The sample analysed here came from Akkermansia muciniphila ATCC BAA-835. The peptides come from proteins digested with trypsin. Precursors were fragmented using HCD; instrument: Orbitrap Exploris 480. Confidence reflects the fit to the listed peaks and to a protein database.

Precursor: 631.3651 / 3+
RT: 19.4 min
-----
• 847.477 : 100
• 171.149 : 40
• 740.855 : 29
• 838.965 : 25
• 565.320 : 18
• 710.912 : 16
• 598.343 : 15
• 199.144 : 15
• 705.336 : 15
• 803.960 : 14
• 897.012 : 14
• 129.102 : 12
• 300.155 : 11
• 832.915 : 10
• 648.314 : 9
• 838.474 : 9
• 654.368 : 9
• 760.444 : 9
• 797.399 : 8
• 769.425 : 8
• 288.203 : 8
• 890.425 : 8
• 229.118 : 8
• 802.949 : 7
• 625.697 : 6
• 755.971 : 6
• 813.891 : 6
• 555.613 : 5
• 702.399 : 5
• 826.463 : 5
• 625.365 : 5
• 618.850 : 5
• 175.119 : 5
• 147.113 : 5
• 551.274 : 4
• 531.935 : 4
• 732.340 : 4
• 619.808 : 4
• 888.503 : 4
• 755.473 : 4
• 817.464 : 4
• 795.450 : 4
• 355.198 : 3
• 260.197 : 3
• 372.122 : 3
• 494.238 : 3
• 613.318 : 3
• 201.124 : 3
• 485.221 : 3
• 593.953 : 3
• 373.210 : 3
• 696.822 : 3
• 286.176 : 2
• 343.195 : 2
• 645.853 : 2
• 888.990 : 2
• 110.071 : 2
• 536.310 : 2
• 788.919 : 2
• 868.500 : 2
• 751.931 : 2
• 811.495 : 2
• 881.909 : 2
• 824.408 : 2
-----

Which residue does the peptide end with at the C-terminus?
Arginine (R).

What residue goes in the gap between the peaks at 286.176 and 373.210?
The gap is 87.034, which matches serine (S), residue mass 87.032.

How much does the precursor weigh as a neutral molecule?
It is 1891.073 Da, since (m/z − 1.00728) × 3 gives that value.

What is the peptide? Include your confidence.
- VVSSVLAHAGLRREELR (99%)

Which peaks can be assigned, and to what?
imm. H = 110.071, a2 = 171.149, y1 = 175.119, b2 = 199.144, b3 = 286.176, y2 = 288.203, b4-H2O = 355.198, b4 = 373.210, y14+++ = 536.310, y15+++ = 565.320, y16+++ = 598.343, y10++ = 618.850, prec-H2O+++ = 625.365, prec-NH3+++ = 625.697, y11-NH3++ = 645.853, y11++ = 654.368, y12++ = 710.912, y13-NH3++ = 751.931, y13++ = 760.444, y14-NH3++ = 795.450, b15++ = 802.949, y14++ = 803.960, y15-H2O++ = 838.474, y15-NH3++ = 838.965, y15++ = 847.477, y16-NH3++ = 888.503, y16++ = 897.012